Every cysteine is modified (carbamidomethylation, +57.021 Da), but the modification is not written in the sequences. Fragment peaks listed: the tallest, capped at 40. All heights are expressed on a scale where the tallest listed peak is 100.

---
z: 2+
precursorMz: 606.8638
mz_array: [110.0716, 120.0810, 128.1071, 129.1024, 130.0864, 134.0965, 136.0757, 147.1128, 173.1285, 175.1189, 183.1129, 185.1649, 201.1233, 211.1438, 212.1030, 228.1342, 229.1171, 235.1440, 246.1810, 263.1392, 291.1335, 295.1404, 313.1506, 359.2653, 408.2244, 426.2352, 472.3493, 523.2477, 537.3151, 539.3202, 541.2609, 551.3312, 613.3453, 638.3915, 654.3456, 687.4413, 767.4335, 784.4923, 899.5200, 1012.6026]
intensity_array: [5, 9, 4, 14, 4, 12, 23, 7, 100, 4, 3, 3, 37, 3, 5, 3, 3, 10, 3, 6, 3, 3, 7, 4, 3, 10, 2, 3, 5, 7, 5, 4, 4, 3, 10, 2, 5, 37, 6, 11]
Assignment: TVLDPNTLIVK (confidence 99%)
Modified residues: none
Chemical formula: C55H97N13O17
Theoretical neutral mass: 1211.7125 Da
Mass error: +0.4 ppm
Cleavages seen: 8 of 10
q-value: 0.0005
Protein match: Angiotensin-converting enzyme (LOC118269827, A0A9R0ECL2)
Protein positions: 81-91
Protein's organism: Spodoptera frugiperda
Neutral mass: 1211.713 Da
Order not shown by the fragments: T1-V2, N6-T7
What each peak is:
m/z 147.1128: y1 +K
m/z 246.1810: y2 +V
m/z 359.2653: y3 +I
m/z 472.3493: y4 +L
m/z 687.4413: y6 +NT
m/z 784.4923: y7 +P
m/z 899.5200: y8 +D
m/z 1012.6026: y9 +L
m/z 201.1233: b2 +TV
m/z 129.1024: y1-H2O
m/z 130.0864: y1-NH3
m/z 183.1129: b2-H2O
m/z 173.1285: a2
m/z 212.1030: int PN
m/z 229.1171: int LD
m/z 295.1404: int PNT-H2O
m/z 313.1506: int PNT
m/z 426.2352: int PNTL
m/z 539.3202: int PNTLI
m/z 638.3915: int PNTLIV

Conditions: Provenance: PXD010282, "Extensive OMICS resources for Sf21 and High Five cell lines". Species listed for the study: Spodoptera frugiperda and Trichoplusia ni. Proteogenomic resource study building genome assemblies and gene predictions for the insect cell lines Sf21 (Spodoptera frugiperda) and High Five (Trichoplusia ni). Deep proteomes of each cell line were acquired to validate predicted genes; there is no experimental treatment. The sample: strain: Sf21; material: cells; extract: tryptic peptides, high pH reversed-phase prefractionated; method: MaxQuant Andromeda peak list, HCD FTMS. Digestion protease: trypsin. Charge deconvolution was applied to those fragments whose charge was readable.